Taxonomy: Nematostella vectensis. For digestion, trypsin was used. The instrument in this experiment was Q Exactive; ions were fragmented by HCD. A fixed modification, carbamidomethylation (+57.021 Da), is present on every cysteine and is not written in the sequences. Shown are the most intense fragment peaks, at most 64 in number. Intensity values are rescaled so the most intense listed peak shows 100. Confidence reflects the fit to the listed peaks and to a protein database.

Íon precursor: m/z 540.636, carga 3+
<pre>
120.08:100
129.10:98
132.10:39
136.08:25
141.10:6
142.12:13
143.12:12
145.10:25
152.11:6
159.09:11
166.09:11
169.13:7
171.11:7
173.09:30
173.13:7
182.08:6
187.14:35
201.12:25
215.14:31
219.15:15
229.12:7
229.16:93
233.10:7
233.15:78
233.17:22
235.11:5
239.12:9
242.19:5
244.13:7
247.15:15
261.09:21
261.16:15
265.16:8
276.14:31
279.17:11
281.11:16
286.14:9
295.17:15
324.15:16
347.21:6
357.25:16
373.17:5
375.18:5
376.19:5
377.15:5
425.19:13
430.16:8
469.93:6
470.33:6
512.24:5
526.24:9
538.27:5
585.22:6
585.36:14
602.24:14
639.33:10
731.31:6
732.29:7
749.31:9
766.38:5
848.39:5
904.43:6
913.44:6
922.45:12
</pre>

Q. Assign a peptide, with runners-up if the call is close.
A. LTWHTPEGIDIKPL
Confidence: secure

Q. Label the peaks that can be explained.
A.
- y1, 132.10
- immonium W, 159.09
- a2, 187.14
- b2, 215.14
- y2, 229.16
- internal GID, 286.14
- y3, 357.25
- internal TWH, 425.19
- y4, 470.33
- internal PEGID, 512.24
- internal TWHT, 526.24
- y5, 585.36
- b5, 639.33
- b8-H2O, 904.43
- b8, 922.45

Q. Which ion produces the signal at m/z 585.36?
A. The ion y5 accounts for m/z 585.36: the last 5 residues (DIKPL), charge 1+.

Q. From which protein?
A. methylmalonyl-CoA mutase (NEMVEDRAFT_v1g238314, A7RHJ6), residues 54 to 67.

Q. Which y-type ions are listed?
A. y1, y2, y3, y4 and y5.

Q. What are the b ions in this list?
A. b2, b5 and b8.